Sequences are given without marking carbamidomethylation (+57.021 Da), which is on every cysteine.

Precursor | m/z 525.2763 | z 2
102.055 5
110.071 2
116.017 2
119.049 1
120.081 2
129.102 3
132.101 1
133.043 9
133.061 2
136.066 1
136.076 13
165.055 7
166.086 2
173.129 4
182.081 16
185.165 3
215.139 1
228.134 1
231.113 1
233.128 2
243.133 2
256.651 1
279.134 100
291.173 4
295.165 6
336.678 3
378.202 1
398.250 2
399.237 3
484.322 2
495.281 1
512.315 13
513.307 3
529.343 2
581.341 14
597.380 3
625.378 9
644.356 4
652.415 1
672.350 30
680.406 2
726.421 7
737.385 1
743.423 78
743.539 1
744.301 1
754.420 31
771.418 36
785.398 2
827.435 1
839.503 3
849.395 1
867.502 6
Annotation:
y1 +Y 182.081
y2 +P 279.134
y3 +V 378.202
b3 +REL 399.237
b4 +I 512.315
b5 +C 672.350
b5^2 336.678
b6 +V 771.418
a4 484.322
a5 644.356
a6 743.423
EL-28 internal 215.139
EL internal 243.133
imm. E 102.055
imm. C(cam) 133.043
imm. Y 136.076
Leading candidate: RELICVPY (prob. 50%); alternatively REIICVPY (prob. 50%)
Neutral mass: 1048.538 Da

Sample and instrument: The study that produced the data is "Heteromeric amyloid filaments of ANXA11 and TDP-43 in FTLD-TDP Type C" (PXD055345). The sample was sourced from Homo sapiens. Sample details: material: prefrontal cortex, sarkosyl-insoluble filament extract; clinical group: FTLD-TDP type C; extract: sarkosyl-insoluble, chymotrypsin digest; fraction: 3. The sample was digested using chymotrypsin. Instrument: Q Exactive Plus (fragmentation by HCD).